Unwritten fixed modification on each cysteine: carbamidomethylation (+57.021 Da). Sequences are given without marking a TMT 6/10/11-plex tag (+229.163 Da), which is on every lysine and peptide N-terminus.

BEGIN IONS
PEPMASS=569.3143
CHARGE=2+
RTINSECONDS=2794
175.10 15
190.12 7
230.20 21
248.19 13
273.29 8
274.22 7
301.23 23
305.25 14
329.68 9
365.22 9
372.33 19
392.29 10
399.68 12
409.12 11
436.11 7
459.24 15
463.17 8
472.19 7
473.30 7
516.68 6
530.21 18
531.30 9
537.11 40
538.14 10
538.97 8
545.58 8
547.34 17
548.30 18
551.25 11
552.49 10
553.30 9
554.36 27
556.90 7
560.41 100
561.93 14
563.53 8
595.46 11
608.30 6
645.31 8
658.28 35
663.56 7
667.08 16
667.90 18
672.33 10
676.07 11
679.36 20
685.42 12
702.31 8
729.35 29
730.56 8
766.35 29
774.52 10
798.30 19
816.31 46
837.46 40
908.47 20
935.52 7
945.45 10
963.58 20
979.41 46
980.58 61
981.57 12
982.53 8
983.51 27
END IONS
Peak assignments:
175.10 y1 +R
409.12 y3 +SF
608.30 y5 +QA
679.36 y6 +A
766.35 y7 +S
837.46 y8 +A
301.23 b1 +A
372.33 b2 +A
459.24 b3 +S
530.21 b4 +A
658.28 b5 +Q
729.35 b6 +A
816.31 b7 +S
963.58 b8 +F
463.17 y4-NH3
798.30 b7-H2O
945.45 b8-H2O
273.29 a1
935.52 a8
560.41 parent-H2O++
Putative IDs:
1. AASAQASFR [99%]
Elemental formula: C46[13C]4H81N14[15N]O15
Monoisotopic mass: 1136.6141 Da
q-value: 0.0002
Protein's organism: Paratrimastix pyriformis
Residues whose order the peaks leave open: none

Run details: The sample derives from Paratrimastix pyriformis. The sample: material: cells; tmt channels: differential centrifugation subcellular fractions (LOPIT). The peptides result from digestion with trypsin. Instrument: Orbitrap Fusion, CID. Fragment tolerance: 0.5 m/z.